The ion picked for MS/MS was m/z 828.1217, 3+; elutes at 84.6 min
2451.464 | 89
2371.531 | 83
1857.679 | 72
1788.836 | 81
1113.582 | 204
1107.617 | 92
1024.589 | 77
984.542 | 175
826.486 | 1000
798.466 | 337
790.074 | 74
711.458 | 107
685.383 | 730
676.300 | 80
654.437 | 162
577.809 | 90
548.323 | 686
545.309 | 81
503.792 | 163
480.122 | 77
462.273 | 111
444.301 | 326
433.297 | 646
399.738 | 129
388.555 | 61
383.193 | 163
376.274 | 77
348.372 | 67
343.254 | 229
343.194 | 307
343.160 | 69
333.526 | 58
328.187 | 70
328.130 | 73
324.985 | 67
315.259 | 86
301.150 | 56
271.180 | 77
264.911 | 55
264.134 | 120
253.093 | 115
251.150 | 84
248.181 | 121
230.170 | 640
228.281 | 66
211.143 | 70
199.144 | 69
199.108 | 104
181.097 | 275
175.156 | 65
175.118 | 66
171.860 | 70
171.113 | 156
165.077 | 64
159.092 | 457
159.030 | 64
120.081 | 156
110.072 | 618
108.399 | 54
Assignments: 376.274 -> y1, 433.297 -> y2, 548.323 -> y3, 685.383 -> y4, 343.194 -> y4++, 798.466 -> y5, 399.738 -> y5++, 984.542 -> y6, 1113.582 -> y7, 343.254 -> b1, 444.301 -> b2, 654.437 -> b4, 711.458 -> b5, 826.486 -> b6, 1024.589 -> b8, 1107.617 -> b9-CH4SO, 315.259 -> a1, 171.113 -> IG internal, 181.097 -> TP-H2O internal, 199.108 -> TP internal, 199.144 -> VV internal, 211.143 -> PI internal, 251.150 -> LH internal, 253.093 -> HD internal, 328.187 -> VVE internal, 383.193 -> PIGD internal, 110.072 -> imm(H), 159.092 -> imm(W), 230.170 -> whole tag
Interpretation: [TMT6plex]-LTPIGDPTM[Oxidation]VVEWLHDGK[TMT6plex] (prob. 0.99)
Calculated mass: 2481.3343 Da; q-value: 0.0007; Residues the ladder does not order: P3-I4, P7-T8, M9-V11

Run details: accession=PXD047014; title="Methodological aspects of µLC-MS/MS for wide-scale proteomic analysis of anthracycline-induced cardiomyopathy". The material is from Oryctolagus cuniculus. Sample details: strain: New Zealand White; material: left ventricular myocardium; tmt channels: daunorubicin-treated and saline control, 3 animals each. The sample was digested using trypsin. Setup: Q Exactive, HCD.